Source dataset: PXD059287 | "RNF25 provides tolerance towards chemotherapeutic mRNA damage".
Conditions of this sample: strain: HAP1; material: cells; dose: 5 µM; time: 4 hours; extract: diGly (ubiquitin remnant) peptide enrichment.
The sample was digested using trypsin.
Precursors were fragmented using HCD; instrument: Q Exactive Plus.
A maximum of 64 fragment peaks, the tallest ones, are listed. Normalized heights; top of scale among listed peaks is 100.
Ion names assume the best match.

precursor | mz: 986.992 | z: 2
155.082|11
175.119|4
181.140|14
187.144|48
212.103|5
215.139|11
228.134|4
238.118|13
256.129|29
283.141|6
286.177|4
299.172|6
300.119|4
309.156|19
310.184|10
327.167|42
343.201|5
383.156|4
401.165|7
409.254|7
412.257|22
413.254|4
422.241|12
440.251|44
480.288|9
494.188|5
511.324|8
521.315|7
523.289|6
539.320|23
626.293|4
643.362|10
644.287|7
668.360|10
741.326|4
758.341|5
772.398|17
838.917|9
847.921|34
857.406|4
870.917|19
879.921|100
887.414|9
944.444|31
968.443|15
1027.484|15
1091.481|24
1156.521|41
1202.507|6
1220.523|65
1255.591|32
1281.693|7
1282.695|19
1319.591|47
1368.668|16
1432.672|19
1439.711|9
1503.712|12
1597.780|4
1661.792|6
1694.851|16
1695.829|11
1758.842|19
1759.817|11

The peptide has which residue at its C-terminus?
Arginine (R)

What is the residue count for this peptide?
It contains 18 residues.

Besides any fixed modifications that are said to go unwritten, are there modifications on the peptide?
Yes, the peptide bears oxidation on M10 and a heavy SILAC label on R18.

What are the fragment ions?
181.140 -> y1 +R[Label:13C(6)], 310.184 -> y2 +E, 409.254 -> y3 +V, 480.288 -> y4 +A, 772.398 -> y6 +EY, 944.444 -> y8 +GD, 1091.481 -> y9 +M[Oxidation], 1220.523 -> y10 +E, 1319.591 -> y11 +V, 1432.672 -> y12 +L, 1503.712 -> y13 +A, 1661.792 -> y15 +GT, 1758.842 -> y16 +P, 879.921 -> y16^2, 215.139 -> b2 +TI, 1027.484 -> y9-CH4SO, 1156.521 -> y10-CH4SO, 1202.507 -> y10-H2O, 1255.591 -> y11-CH4SO, 1439.711 -> y13-CH4SO, 1597.780 -> y15-CH4SO, 847.921 -> y16-CH4SO^2, 870.917 -> y16-H2O^2, 523.289 -> b6-H2O, 187.144 -> a2, 155.082 -> internal PG, 238.118 -> internal PGT-H2O, 256.129 -> internal PGT, 286.177 -> internal TAL, 327.167 -> internal PGTA, 343.201 -> internal GTAL, 440.251 -> internal PGTAL, 539.320 -> internal PGTALV

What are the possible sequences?
1) TIPGTALVEM[Oxidation]GDEYAVER[Label:13C(6)], confident

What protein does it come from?
Heterogeneous nuclear ribonucleoprotein L-like (HNRNPLL, Q8WVV9), residues 370 to 387.